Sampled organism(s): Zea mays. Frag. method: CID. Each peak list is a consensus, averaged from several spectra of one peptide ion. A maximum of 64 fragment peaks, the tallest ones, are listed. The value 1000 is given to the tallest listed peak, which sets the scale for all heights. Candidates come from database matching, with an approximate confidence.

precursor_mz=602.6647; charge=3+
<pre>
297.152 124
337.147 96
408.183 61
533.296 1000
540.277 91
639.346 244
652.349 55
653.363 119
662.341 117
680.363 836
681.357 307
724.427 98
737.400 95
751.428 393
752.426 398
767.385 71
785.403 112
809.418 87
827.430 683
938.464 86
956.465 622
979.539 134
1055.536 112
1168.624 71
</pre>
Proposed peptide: VIEPQALVEFFGTLSR
Conf.: 0.90
Modifications: none; Calculated monoisotopic mass: 1804.9723 Da; Intensity explained: 76%
Annotation:
  533.296 y5
  680.363 y6
  827.430 y7
  956.465 y8
  1055.536 y9
  1168.624 y10
  751.428 b7
  979.539 b9
  662.341 y6-H2O
  809.418 y7-H2O
  938.464 y8-H2O
  297.152 int(PQA)
  681.357 y6 isotope